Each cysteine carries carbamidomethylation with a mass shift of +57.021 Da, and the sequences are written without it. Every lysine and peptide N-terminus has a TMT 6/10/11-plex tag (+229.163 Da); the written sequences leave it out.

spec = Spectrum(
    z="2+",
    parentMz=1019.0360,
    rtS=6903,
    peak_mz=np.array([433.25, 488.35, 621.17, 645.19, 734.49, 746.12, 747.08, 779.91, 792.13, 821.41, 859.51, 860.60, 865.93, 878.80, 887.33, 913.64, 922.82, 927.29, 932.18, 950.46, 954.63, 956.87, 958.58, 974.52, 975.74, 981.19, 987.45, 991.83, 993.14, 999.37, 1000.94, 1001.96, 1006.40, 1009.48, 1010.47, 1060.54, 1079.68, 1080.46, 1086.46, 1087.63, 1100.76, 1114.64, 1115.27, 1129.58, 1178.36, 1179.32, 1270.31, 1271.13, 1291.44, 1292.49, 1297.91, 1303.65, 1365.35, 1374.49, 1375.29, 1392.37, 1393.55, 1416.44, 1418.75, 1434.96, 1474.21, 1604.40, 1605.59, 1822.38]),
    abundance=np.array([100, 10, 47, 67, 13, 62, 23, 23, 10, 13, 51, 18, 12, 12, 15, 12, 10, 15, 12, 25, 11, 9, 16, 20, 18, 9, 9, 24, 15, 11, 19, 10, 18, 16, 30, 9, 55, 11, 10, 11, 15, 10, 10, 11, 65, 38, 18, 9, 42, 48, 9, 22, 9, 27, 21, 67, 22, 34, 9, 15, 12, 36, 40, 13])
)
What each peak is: 433.25 y2 +GK | 645.19 y4 +PD | 746.12 y5 +T | 859.51 y6 +L | 958.58 y7 +V | 1087.63 y8 +E | 1303.65 y10 +SE | 1416.44 y11 +L | 621.17 b3 +MME | 821.41 b5 +LS | 950.46 b6 +E | 1178.36 b8 +EV | 1291.44 b9 +L | 1392.37 b10 +T | 1604.40 b12 +PD | 932.18 b6-H2O | 1374.49 b10-H2O | 747.08 y5 isotope | 860.60 y6 isotope | 1179.32 b8 isotope | 1375.29 b10-H2O isotope | 1393.55 b10 isotope | 1605.59 b12 isotope
Proposed peptide: MMELSEEVLTPDGK [very strong, 99%]
Formula: C82[13C]8H151N17[15N]2O29S2 | Calculated mass: 2036.0576 Da | Explained intensity: 58% | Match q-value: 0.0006 | From protein: Guanylate cyclase soluble subunit alpha-2 (Gucy1a2, F8VQK3) | Position in protein: 594-607

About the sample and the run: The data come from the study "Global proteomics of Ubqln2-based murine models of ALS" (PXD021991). The study covers Homo sapiens and Mus musculus. Sample conditions: material: hippocampus; tmt channels: Ubqln2 knockout and wild type littermates mixed; method: TMT10-plex SPS-MS3, Orbitrap Fusion; fraction: 2. Proteolysis was carried out with trypsin. Fragmentation: CID. Fragment tolerance: 0.5 m/z.